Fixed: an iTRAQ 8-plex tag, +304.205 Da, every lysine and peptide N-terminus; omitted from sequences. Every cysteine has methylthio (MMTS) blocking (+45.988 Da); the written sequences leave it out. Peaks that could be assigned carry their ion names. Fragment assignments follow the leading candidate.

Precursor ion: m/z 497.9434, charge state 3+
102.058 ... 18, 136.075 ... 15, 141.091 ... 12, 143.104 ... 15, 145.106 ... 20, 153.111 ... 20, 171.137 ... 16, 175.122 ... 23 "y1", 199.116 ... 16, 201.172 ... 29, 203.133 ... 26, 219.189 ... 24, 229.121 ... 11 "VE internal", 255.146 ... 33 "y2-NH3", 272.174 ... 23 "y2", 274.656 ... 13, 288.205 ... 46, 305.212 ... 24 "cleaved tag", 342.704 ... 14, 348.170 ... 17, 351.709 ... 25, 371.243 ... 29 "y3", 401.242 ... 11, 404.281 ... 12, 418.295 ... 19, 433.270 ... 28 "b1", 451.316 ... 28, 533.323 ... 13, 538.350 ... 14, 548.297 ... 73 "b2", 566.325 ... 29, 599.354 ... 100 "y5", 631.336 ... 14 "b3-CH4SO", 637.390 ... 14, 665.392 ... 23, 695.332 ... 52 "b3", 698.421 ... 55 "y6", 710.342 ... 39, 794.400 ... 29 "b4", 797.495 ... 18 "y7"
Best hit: QDM(ox)VVVEVPR - 0.99
Modifications: oxidation on M3 | Formula: C57[13C]7H110N17[15N]O20S | Error: +0.9 ppm | Intensity explained: 49% | Backbone bonds with an ion: 8 of 9 | Observed mass: 1490.808 Da | Residues whose order the peaks leave open: V6-E7

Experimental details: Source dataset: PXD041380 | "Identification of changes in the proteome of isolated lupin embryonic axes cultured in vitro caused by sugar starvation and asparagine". The study covers Lupinus albus and Lupinus mutabilis. Recorded for this sample: material: embryonic axes; time: 96 h in vitro culture; medium: Heller medium. The protease here was trypsin. MS instrument: Q Exactive.